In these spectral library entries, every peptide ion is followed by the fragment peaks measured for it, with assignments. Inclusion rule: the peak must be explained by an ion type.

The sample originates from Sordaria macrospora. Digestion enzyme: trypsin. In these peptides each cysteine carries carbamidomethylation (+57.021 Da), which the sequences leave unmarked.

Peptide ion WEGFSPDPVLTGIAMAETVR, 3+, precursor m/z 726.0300
  [1286.594, 12] = b12
  [1161.634, 23] = y11
  [1128.530, 4] = b10
  [1048.543, 48] = y10
  [1015.451, 31] = b9
  [947.497, 56] = y9
  [916.377, 3] = b8
  [890.473, 19] = y8
  [819.327, 24] = b7
  [801.316, 2] = b7-H2O
  [777.391, 100] = y7
  [706.354, 61] = y6
  [670.870, 2] = y13-NH3++
  [607.249, 3] = b5
  [589.234, 2] = b5-H2O
  [575.317, 43] = y5
  [522.290, 2] = int. PDPVL
  [520.217, 3] = b4
  [504.279, 20] = y4
  [492.222, 2] = a4
  [409.206, 6] = int. PDPV
  [375.234, 10] = y3
  [373.150, 5] = b3
  [316.128, 10] = b2
  [310.211, 2] = int. PVL
  [310.139, 1] = int. PDP
  [292.129, 2] = int. GFS
  [288.135, 2] = a2
  [274.186, 2] = y2
  [274.122, 1] = int. AMA
  [272.160, 2] = int. LTG
  [254.150, 4] = int. LTG-H2O
  [215.139, 1] = int. LT
  [213.086, 6] = int. PD
  [203.085, 2] = int. AM
  [197.128, 8] = int. PV
  [175.119, 11] = y1
  [175.090, 2] = int. AM-CO
  [171.112, 2] = int. GI
  [169.133, 7] = int. PV-CO
  [159.091, 11] = imm(W)
  [158.091, 2] = y1-NH3
ID confidence: 99%

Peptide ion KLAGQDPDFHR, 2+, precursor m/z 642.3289
  [1155.550, 26] = y10
  [1109.529, 4] = b10
  [1042.467, 65] = y9
  [971.438, 29] = y8
  [914.411, 3] = y7
  [825.411, 8] = b8
  [786.349, 12] = y6
  [671.326, 100] = y5
  [633.814, 9] = prec-NH3++
  [613.330, 24] = b6
  [578.282, 8] = y10++
  [521.739, 10] = y9++
  [459.247, 36] = y3
  [372.151, 4] = int. AGQD
  [295.214, 5] = b3-H2O
  [285.229, 3] = a3
  [242.185, 4] = b2
  [224.176, 6] = b2-H2O
  [175.119, 25] = y1
  [110.072, 3] = imm(H)
  [101.108, 4] = a1
ID confidence: 99%